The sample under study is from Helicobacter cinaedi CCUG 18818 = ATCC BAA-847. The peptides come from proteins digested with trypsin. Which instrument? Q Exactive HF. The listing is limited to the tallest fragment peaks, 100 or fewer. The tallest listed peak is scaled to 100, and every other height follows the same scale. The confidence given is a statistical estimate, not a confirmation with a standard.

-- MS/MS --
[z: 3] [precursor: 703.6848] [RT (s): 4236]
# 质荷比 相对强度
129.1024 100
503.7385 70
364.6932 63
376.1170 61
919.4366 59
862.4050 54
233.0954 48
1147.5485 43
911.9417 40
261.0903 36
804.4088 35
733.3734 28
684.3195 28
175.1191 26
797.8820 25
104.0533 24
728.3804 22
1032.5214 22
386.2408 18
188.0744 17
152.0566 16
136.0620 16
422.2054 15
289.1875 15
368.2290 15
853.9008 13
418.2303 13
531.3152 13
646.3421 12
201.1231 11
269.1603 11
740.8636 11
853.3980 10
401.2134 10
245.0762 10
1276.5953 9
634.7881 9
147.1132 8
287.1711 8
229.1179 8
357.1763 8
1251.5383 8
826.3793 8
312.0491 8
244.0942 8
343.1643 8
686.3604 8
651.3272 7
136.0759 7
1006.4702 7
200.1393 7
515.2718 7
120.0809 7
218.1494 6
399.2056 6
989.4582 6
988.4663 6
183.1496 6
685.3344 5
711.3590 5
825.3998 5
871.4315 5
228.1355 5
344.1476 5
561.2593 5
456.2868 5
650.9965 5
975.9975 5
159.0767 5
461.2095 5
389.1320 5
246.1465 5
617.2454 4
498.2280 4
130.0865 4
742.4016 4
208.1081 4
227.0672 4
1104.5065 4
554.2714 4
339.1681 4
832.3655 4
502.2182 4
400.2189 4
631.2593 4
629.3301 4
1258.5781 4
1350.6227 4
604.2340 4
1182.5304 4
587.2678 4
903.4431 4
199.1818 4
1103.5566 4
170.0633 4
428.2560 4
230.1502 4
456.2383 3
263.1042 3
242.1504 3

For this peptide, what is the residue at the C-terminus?
Residue: arginine (R).

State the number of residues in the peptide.
18 residues long.

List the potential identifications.
GTKVENIVFDYN[Deamidated]GRNPER, probability 99%

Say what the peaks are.
* 503.7385 = y8++
* 364.6932 = y6++
* 862.4050 = y14++
* 911.9417 = y15++
* 684.3195 = y11++
* 175.1191 = y1
* 728.3804 = y6
* 386.2408 = b4
* 422.2054 = y7++
* 368.2290 = b4-H2O
* 853.9008 = y14-NH3++
* 201.1231 = int VE-CO
* 269.1603 = b3-H2O
* 740.8636 = y12++
* 853.3980 = y14-H2O++
* 401.2134 = y3
* 634.7881 = y10++
* 287.1711 = b3
* 229.1179 = int VE
* 357.1763 = int ENI
* 1251.5383 = y10-NH3
* 826.3793 = y7-NH3
* 244.0942 = int EN
* 651.3272 = y16+++ isotope
* 136.0759 = immonium Y
* 1006.4702 = y8
* 200.1393 = int NI-CO
* 120.0809 = immonium F
* 988.4663 = y8-H2O
* 711.3590 = y6-NH3
* 825.3998 = y7-H2O
* 228.1355 = int NI
* 561.2593 = y9++
* 650.9965 = y16+++
* 975.9975 = y16++
* 159.0767 = b2
* 498.2280 = y4-NH3
* 742.4016 = b7
* 339.1681 = int ENI-H2O
* 629.3301 = b6
* 1350.6227 = y11-NH3
* 903.4431 = b16++
* 230.1502 = int TK
* 263.1042 = int FD